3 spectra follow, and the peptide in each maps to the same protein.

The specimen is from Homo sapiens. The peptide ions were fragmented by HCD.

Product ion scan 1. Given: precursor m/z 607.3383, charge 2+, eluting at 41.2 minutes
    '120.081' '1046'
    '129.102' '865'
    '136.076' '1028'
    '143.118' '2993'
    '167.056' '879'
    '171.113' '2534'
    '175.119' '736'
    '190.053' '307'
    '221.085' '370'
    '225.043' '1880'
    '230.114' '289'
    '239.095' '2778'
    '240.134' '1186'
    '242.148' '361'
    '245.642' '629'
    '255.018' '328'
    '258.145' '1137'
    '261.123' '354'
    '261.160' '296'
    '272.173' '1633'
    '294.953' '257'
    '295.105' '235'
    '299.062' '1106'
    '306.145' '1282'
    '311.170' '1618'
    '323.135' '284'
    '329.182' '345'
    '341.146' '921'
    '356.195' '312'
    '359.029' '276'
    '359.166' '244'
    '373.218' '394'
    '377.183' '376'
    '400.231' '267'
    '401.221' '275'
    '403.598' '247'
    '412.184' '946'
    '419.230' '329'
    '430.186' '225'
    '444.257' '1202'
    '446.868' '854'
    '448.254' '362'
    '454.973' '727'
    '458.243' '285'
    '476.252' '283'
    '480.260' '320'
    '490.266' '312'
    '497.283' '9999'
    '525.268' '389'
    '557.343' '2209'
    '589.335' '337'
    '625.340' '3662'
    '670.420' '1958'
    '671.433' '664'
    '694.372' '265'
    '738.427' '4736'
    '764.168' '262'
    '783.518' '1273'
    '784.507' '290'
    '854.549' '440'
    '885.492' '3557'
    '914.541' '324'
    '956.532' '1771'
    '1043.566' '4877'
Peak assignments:
- 497.283: y5
- 1043.566: y10
- 738.427: y7
- 625.340: y6
- 885.492: y8
- 143.118: a2
- 171.113: b2
- 956.532: y9
- 272.173: y2
- 311.170: b4-H2O
- 306.145: internal SAF
- 240.134: b3-H2O
- 258.145: b3
- 120.081: F immonium
- 175.119: y1
- 448.254: a5
- 329.182: b4
- 589.335: b6
- 419.230: internal SAFL
- 480.260: y5-NH3
- 261.160: internal FL
- 458.243: b5-H2O
- 476.252: b5
- 400.231: y4
What it could be:
  AVSAFLQPGAPR (99%)

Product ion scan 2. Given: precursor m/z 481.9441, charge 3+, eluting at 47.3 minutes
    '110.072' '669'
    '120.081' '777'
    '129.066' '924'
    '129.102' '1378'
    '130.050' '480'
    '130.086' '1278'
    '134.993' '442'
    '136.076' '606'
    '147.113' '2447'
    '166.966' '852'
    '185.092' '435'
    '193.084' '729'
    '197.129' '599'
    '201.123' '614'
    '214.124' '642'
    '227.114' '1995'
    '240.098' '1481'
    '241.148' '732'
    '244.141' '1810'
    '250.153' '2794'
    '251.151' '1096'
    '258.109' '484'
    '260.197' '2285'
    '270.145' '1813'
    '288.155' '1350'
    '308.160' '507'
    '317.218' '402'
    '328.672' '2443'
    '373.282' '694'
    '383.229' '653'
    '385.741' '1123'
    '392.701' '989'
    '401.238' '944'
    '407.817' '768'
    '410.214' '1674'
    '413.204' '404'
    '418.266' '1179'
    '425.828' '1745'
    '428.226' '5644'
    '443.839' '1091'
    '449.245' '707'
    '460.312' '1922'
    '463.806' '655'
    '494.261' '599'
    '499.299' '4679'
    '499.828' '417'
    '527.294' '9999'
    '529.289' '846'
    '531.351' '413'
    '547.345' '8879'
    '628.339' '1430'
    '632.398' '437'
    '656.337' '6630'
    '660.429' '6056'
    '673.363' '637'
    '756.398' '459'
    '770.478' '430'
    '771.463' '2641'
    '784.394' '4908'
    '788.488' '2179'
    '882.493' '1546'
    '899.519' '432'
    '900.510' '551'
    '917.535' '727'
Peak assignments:
- 527.294: b5
- 547.345: y5
- 656.337: b6
- 660.429: y6
- 428.226: b4
- 784.394: b7
- 499.299: a5
- 771.463: y7-NH3
- 147.113: y1
- 328.672: b6^2
- 260.197: y2
- 788.488: y7
- 227.114: b2-NH3
- 460.312: y4
- 270.145: internal LSS-H2O
- 244.141: b2
- 410.214: b4-H2O
- 240.098: internal EQ-H2O
- 628.339: a6
- 129.102: y1-H2O
- 288.155: internal LSS
- 130.086: y1-NH3
- 385.741: y7-H2O^2
- 392.701: b7^2
- 401.238: internal LSSL
- 917.535: y8
- 449.245: b8^2
- 373.282: y3
- 201.123: internal LS
- 900.510: y8-NH3
- 258.109: internal EQ
- 756.398: a7
- 185.092: internal PS
- 899.519: y8-H2O
- 770.478: y7-H2O
- 413.204: internal PSVE
What it could be:
  SRPSVEQLSSLIK (99%)

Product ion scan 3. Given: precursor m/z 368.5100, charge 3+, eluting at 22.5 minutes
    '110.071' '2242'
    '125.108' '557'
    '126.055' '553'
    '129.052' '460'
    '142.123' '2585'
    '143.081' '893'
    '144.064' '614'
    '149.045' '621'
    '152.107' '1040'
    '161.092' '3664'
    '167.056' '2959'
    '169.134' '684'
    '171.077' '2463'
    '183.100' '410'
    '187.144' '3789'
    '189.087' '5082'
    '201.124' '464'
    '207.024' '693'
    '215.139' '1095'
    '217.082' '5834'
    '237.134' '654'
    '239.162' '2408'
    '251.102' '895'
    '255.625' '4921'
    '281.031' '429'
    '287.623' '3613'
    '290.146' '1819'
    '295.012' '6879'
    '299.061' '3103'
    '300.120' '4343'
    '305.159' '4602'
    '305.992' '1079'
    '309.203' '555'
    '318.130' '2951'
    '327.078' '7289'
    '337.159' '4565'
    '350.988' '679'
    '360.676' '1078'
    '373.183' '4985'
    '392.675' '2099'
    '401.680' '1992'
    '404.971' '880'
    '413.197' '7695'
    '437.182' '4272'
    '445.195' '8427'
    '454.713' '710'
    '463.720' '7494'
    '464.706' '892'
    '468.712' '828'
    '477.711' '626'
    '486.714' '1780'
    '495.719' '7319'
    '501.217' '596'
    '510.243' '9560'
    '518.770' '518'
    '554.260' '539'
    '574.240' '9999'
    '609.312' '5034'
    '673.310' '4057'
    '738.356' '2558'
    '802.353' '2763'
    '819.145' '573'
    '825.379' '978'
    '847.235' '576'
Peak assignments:
- 574.240: y4
- 510.243: y4-CH4SO
- 445.195: y7^2
- 413.197: y7-CH4SO^2
- 463.720: y8-CH4SO^2
- 495.719: y8^2
- 609.312: y5-CH4SO
- 373.183: y3-CH4SO
- 255.625: y4-CH4SO^2
- 305.159: y5-CH4SO^2
- 337.159: y5^2
- 300.120: internal TSE-H2O
- 437.182: y3
- 673.310: y5
- 187.144: a2
- 287.623: y4^2
- 318.130: internal TSE
- 802.353: y6
- 738.356: y6-CH4SO
- 110.071: H immonium
- 392.675: y6-H2O^2
- 401.680: y6^2
- 290.146: y2
- 486.714: y8-H2O^2
- 215.139: b2
What it could be:
  LTSEVHM[Oxidation]RD (99%)

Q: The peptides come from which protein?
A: Trafficking protein particle complex subunit 8 (TRAPPC8, Q9Y2L5).

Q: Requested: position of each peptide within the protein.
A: LTSEVHMRD (49-57), AVSAFLQPGAPR (467-478), SRPSVEQLSSLIK (1299-1311).

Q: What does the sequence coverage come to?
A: covered=34; length=1435 residues; coverage=2%